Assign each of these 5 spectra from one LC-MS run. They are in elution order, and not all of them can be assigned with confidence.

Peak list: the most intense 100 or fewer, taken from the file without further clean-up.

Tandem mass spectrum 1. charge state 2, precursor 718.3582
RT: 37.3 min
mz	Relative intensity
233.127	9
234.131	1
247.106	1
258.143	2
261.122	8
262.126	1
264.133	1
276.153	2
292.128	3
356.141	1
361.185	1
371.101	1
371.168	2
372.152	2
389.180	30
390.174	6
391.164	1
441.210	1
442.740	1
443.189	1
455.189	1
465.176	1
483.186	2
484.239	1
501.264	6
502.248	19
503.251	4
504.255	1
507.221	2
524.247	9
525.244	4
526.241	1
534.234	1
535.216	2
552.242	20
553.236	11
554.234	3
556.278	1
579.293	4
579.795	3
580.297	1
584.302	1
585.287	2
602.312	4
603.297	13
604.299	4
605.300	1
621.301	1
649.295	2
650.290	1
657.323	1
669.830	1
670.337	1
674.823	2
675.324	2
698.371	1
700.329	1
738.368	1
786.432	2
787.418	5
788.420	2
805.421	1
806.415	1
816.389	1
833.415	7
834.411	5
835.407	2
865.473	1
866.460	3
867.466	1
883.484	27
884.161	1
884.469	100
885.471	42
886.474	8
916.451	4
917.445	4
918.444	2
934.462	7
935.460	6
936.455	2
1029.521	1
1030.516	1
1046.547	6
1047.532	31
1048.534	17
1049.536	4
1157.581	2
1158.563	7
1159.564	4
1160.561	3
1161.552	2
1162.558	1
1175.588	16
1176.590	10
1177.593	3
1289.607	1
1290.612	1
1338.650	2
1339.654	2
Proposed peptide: PYQYPALTPEQ(deam)K (confidence 99%)
Peak assignments: 233.13 a2, 234.13 a2 iso1, 258.14 y2-H2O, 261.12 b2, 262.13 b2 iso1, 264.13 YQ-CO internal, 276.15 y2, 292.13 YQ internal, 356.14 PEQ(deam) internal, 361.19 a3, 371.17 b3-H2O, 372.15 b3-NH3, 389.18 b3, 442.74 y8^2+, 455.19 YQY internal, 484.24 y4-H2O, 502.25 y4, 503.25 y4 iso1, 504.26 y4 iso2, 524.25 a4, 534.23 b4-H2O, 535.22 b4-NH3, 552.24 b4, 579.29 y10-H2O^2+, 579.80 y10-H2O^2+ iso1, 580.30 y10-H2O^2+ iso2, 585.29 y5-H2O, 603.30 y5, 604.30 y5 iso1, 605.30 y5 iso2, 621.30 a5, 649.30 b5, 669.83 y11^2+, 670.34 y11^2+ iso1, 698.37 y6-H2O, 787.42 y7, 788.42 y7 iso1, 805.42 a7, 816.39 b7-NH3, 833.42 b7, 834.41 b7 iso1, 866.46 y8-H2O, 867.47 y8-H2O iso1, 884.47 y8, 885.47 y8 iso1, 886.47 y8 iso2, 916.45 b8-H2O, 934.46 b8, 935.46 b8 iso1, 1029.52 y9-H2O, 1030.52 y9-H2O iso1, 1047.53 y9, 1048.53 y9 iso1, 1049.54 y9 iso2, 1157.58 y10-H2O, 1158.56 y10-NH3, 1159.56 y10-NH3 iso1, 1160.56 y10-NH3 iso2, 1175.59 y10, 1176.59 y10 iso1, 1177.59 y10 iso2, 1289.61 b11, 1290.61 b11 iso1, 1338.65 y11, 1339.65 y11 iso1

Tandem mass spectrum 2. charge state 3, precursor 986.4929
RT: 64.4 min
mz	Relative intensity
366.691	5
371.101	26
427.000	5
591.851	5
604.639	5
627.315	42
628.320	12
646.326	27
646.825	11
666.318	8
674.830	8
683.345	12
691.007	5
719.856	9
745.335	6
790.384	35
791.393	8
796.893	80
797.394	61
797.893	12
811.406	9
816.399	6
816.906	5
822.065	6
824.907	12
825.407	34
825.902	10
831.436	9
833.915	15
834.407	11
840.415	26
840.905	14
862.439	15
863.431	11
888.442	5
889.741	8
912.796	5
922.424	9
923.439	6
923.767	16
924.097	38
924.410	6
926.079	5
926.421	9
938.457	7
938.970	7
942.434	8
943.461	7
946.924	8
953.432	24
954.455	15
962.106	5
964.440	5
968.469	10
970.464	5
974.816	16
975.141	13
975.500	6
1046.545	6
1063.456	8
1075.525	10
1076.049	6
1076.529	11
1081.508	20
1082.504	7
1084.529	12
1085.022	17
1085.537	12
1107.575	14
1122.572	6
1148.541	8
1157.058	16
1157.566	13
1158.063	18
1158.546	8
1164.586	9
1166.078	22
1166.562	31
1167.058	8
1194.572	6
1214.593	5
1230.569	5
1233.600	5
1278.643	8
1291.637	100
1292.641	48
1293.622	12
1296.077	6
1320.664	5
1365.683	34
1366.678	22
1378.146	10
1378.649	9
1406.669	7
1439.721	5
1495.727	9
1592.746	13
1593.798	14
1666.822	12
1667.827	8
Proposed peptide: KVGNVEYFGLGNSPGFPLQYYPYYGK (confidence 99%)
Peak assignments: 627.32 y5, 628.32 y5 iso1, 646.33 y10^2+, 646.83 y10^2+ iso1, 674.83 b13-NH3^2+, 683.35 b13^2+, 719.86 y11^2+, 790.38 y6, 791.39 y6 iso1, 796.89 y13^2+, 797.39 y13^2+ iso1, 797.89 y13^2+ iso2, 824.91 b16-H2O^2+, 825.41 b16-NH3^2+, 825.90 b16-NH3^2+ iso1, 833.92 b16^2+, 840.42 y14^2+, 888.44 y15-H2O^2+, 938.97 b18^2+, 953.43 y7, 1075.53 b20-H2O^2+, 1076.05 b20-NH3^2+, 1081.51 y8, 1082.50 y8 iso1, 1084.53 b20^2+, 1085.02 b20^2+ iso1, 1107.58 b10, 1157.06 b21-H2O^2+, 1157.57 b21-H2O^2+ iso1, 1158.06 b21-H2O^2+ iso2, 1164.59 b11, 1166.08 b21^2+, 1194.57 y9, 1214.59 b22^2+, 1230.57 y21^2+, 1278.64 b12, 1291.64 y10, 1292.64 y10 iso1, 1365.68 b13, 1366.68 b13 iso1, 1406.67 y25-NH3^2+, 1495.73 y12, 1666.82 b16, 1667.83 b16 iso1

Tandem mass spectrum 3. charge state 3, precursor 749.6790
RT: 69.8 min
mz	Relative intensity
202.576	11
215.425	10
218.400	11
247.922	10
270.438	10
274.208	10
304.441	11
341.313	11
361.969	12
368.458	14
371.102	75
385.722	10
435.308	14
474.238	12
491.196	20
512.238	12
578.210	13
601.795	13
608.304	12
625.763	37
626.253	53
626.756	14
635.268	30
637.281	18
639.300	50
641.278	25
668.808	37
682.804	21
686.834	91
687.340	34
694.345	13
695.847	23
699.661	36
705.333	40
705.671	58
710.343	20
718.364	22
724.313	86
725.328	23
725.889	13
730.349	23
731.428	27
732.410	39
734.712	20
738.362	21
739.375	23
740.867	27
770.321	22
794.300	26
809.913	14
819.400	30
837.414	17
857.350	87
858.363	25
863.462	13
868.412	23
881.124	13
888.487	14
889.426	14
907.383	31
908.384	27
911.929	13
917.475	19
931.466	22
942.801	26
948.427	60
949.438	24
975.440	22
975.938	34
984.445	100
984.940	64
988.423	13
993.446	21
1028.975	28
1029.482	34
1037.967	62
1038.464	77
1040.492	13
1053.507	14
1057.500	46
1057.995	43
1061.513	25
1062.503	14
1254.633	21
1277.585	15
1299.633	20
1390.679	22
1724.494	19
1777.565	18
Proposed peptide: TAFDEAIAELDTLSEESYKD (confidence 99%)
Peak assignments: 512.24 y4, 635.27 b6, 641.28 y5, 730.35 b7-H2O, 770.32 y6, 819.40 b8, 857.35 y7, 948.43 b9, 949.44 b9 iso1, 1028.98 y18-H2O^2+, 1029.48 y18-H2O^2+ iso1, 1037.97 y18^2+, 1038.46 y18^2+ iso1, 1057.50 b19^2+, 1058.00 b19^2+ iso1, 1061.51 b10, 1277.59 b12, 1390.68 b13

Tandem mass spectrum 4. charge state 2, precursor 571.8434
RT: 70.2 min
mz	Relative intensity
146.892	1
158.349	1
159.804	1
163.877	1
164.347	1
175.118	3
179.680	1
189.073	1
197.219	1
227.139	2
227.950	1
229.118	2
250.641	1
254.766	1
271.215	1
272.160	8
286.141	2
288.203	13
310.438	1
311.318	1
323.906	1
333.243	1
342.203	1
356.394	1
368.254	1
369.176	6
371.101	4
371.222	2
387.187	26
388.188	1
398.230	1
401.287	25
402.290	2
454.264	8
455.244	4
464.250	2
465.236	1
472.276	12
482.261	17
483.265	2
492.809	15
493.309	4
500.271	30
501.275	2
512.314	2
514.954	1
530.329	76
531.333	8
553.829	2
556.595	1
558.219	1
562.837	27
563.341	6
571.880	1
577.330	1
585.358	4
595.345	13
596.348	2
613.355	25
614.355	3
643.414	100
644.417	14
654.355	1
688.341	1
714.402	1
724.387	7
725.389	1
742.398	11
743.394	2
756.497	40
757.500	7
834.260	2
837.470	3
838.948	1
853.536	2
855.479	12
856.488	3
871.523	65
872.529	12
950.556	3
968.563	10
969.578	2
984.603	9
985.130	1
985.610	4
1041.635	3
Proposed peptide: TGLDLLEILR (confidence 99%)
Peak assignments: 175.12 y1, 229.12 LD internal, 272.16 b3, 286.14 GLD internal, 288.20 y2, 342.20 LDL internal, 369.18 b4-H2O, 387.19 b4, 388.19 b4 iso1, 401.29 y3, 402.29 y3 iso1, 472.28 a5, 482.26 b5-H2O, 483.27 b5-H2O iso1, 492.81 y8^2+, 493.31 y8^2+ iso1, 500.27 b5, 501.28 b5 iso1, 512.31 y4-H2O, 530.33 y4, 531.33 y4 iso1, 562.84 parent-H2O^2+, 563.34 parent-H2O^2+ iso1, 585.36 a6, 595.35 b6-H2O, 596.35 b6-H2O iso1, 613.36 b6, 614.36 b6 iso1, 643.41 y5, 644.42 y5 iso1, 714.40 a7, 724.39 b7-H2O, 725.39 b7-H2O iso1, 742.40 b7, 756.50 y6, 757.50 y6 iso1, 837.47 b8-H2O, 855.48 b8, 856.49 b8 iso1, 871.52 y7, 872.53 y7 iso1, 950.56 b9-H2O, 968.56 b9, 984.60 y8, 985.61 y8 iso1, 1041.64 y9

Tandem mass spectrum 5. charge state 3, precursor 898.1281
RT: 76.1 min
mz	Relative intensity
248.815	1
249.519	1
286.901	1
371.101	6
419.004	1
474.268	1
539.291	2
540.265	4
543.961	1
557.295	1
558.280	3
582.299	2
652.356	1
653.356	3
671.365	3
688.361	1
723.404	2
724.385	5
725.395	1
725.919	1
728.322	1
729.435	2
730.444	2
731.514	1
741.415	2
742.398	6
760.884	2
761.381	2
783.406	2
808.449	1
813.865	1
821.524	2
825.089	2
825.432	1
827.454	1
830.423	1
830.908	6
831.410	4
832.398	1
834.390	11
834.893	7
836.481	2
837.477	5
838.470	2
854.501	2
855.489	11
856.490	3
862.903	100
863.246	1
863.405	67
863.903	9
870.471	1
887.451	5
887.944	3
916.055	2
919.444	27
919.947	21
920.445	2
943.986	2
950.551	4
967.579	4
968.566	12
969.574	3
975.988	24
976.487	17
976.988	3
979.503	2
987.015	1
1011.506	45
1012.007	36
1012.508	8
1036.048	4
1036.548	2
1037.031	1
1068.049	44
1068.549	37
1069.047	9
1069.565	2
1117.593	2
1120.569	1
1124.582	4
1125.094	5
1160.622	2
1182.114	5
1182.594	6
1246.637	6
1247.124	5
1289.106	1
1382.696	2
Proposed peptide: SLQ(deam)DIIAILGM(ox)DELSEEDKLTVSR (confidence 70%); alternatively SLQDIIAILGM(ox)DELSEEDKLTVSR as its M+1 isotope (confidence 20%)
The 1 Da shift has two readings: isotope or deamidation.
Peak assignments (top candidate): 474.27 y8^2+, 540.27 b5-H2O, 558.28 b5, 582.30 y10^2+, 653.36 b6-H2O, 671.37 b6, 724.39 b7-H2O, 742.40 b7, 760.88 y13^2+, 761.38 y13^2+ iso1, 830.91 y15-CH4SO^2+, 831.41 y15-CH4SO^2+ iso1, 834.39 y14^2+, 834.89 y14^2+ iso1, 837.48 b8-H2O, 838.47 b8-NH3, 855.49 b8, 856.49 b8 iso1, 862.90 y15^2+, 863.41 y15^2+ iso1, 863.90 y15^2+ iso2, 887.45 y16-CH4SO^2+, 919.44 y16^2+, 919.95 y16^2+ iso1, 920.45 y16^2+ iso2, 943.99 y17-CH4SO^2+, 950.55 b9-H2O, 968.57 b9, 969.57 b9 iso1, 975.99 y17^2+, 976.49 y17^2+ iso1, 976.99 y17^2+ iso2, 979.50 y18-CH4SO^2+, 1011.51 y18^2+, 1012.01 y18^2+ iso1, 1012.51 y18^2+ iso2, 1036.05 y19-CH4SO^2+, 1036.55 y19-CH4SO^2+ iso1, 1068.05 y19^2+, 1068.55 y19^2+ iso1, 1069.05 y19^2+ iso2, 1124.58 y20^2+, 1125.09 y20^2+ iso1, 1182.11 y21^2+, 1246.64 y22^2+

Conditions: The sample was obtained from Homo sapiens. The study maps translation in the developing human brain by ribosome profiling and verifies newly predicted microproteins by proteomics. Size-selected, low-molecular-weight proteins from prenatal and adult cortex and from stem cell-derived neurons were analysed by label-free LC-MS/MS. The sample was digested using trypsin. Precursors were fragmented using CID; instrument: LTQ Orbitrap Velos.